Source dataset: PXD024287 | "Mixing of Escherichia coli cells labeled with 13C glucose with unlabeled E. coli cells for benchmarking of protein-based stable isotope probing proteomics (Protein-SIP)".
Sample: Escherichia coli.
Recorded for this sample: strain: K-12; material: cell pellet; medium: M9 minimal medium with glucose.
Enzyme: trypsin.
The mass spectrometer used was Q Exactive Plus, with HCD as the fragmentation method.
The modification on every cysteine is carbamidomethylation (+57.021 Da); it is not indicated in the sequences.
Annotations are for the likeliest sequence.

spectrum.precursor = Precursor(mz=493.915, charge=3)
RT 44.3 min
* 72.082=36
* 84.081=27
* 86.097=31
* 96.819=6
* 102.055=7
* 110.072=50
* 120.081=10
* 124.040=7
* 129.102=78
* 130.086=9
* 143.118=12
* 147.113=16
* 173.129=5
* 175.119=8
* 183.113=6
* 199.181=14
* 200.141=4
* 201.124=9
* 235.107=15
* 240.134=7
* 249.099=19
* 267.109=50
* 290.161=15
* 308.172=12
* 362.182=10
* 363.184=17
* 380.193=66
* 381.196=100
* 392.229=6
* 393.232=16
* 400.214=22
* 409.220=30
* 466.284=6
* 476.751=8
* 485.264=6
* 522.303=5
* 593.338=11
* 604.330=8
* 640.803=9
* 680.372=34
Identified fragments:
mz,ion
147.113,y1 +K
604.330,y5
640.803,y11++
200.141,b2 +AK
129.102,y1-H2O
130.086,y1-NH3
183.113,b2-NH3
72.082,imm(V)
84.081,imm(K-NH3)
102.055,imm(E)
120.081,imm(F)
Peptide call: AKDFEDAVEKAEK (confidence 0.90)
PTMs: none | Molecular formula: C64H102N16O24 | Calculated mass: 1478.7253 Da | Cleavages seen: 3 of 12 | Source protein: Bifunctional aldehyde-alcohol dehydrogenase AdhE (adhE, P0A9Q8) | Organism: Escherichia coli | Precursor neutral mass: 1478.723 Da | Order not shown by the fragments: A1-K2, D3-V8, E9-E12
Apparently also in the isolation window: GLHSAFTVR, charge 2, m/z 494.27; its peaks: y1 175.119, b3 308.172, y4 522.303, y5 593.338, y6 680.372